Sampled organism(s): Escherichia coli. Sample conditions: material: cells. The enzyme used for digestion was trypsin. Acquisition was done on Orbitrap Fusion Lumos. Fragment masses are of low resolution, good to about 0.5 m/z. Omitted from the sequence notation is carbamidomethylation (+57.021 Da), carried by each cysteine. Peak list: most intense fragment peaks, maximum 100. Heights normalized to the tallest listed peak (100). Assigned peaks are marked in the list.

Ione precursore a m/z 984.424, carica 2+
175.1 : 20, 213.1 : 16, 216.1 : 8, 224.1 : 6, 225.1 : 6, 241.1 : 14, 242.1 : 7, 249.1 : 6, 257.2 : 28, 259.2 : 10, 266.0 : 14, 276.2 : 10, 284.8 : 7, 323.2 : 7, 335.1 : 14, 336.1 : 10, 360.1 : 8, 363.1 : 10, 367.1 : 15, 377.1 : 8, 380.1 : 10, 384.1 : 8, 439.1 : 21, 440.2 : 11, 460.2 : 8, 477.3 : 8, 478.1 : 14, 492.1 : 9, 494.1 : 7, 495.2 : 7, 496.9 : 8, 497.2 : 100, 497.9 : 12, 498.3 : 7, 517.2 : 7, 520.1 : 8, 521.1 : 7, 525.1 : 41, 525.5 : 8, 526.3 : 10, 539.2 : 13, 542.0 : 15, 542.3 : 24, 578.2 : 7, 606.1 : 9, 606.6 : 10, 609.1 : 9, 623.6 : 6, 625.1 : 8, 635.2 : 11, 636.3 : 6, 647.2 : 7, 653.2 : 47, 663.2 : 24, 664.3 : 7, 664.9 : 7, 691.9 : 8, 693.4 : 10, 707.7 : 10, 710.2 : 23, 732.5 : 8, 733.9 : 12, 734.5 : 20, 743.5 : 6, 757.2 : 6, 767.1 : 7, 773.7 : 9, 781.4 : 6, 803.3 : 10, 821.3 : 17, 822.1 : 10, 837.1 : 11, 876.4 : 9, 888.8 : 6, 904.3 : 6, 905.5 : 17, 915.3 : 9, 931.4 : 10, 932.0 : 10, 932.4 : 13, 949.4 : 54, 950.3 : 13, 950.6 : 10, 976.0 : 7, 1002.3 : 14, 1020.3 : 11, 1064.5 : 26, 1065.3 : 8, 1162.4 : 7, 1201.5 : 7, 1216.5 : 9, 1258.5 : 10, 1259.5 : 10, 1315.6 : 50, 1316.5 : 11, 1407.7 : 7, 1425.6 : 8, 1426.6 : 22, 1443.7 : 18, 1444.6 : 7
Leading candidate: no peptide assigned